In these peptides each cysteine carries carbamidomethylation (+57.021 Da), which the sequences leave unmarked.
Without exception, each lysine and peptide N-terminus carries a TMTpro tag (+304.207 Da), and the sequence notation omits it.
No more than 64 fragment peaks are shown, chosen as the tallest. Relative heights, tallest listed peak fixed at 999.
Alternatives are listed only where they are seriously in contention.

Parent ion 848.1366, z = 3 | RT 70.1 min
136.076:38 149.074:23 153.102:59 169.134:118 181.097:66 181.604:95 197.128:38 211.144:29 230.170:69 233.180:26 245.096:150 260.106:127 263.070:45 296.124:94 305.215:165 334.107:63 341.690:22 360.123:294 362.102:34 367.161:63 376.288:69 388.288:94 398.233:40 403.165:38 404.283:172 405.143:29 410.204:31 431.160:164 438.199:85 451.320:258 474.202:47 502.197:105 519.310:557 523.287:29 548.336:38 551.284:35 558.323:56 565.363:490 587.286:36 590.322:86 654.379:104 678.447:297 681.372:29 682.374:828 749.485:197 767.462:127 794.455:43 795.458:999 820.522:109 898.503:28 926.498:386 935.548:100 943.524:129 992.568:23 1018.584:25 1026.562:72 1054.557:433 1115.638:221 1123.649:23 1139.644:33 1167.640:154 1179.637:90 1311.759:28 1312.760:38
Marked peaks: 451.320 = y1 +K | 565.363 = y2 +N | 678.447 = y3 +L | 749.485 = y4 +A | 820.522 = y5 +A | 935.548 = y6 +D | 1179.637 = y8 +PM(ox) | 590.322 = y8(2+) | 404.283 = b1 +V | 519.310 = b2 +D | 682.374 = b3 +Y | 795.458 = b4 +I | 926.498 = b5 +M | 1054.557 = b6 +Q | 1167.640 = b7 +L | 548.336 = y2-NH3 | 1018.584 = y7-CH4SO | 1115.638 = y8-CH4SO | 558.323 = y8-CH4SO(2+) | 1311.759 = y10-CH4SO | 376.288 = a1 | 654.379 = a3 | 767.462 = a4 | 898.503 = a5 | 1026.562 = a6 | 1139.644 = a7 | 169.134 = internal PV-CO | 197.128 = internal PV | 211.144 = internal LP | 245.096 = internal PM(ox) | 260.106 = internal MQ | 263.070 = internal M(ox)D | 334.107 = internal M(ox)DA | 360.123 = internal PM(ox)D | 405.143 = internal M(ox)DAA | 431.160 = internal PM(ox)DA | 502.197 = internal PM(ox)DAA | 136.076 = immonium Y | 305.215 = tag ion | 1312.760 = y10-CH4SO M+1
Match: VDYIMQLPVPM(ox)DAALNK
Confidence: very high
Not ruled out: n/a
Mods: oxidation on M11; Calculated monoisotopic mass: 2541.3832 Da; Intensity explained: 86%; Backbone bonds with an ion: 14 of 16; Observed mass: 2541.388 Da

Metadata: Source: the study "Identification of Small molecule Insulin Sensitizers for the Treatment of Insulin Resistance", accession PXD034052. In terms of species, the sample is from Mus musculus. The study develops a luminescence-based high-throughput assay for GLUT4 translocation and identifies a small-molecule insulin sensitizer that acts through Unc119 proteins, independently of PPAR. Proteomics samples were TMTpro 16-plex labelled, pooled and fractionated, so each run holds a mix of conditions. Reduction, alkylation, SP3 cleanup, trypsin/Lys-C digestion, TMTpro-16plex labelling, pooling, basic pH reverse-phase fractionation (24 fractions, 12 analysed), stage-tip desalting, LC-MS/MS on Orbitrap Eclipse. Experimental condition: multiplex: pooled TMTpro-16plex channels of mixed experimental conditions. Digestion was done with trypsin. Mass spectrometer Orbitrap Eclipse, fragmentation HCD.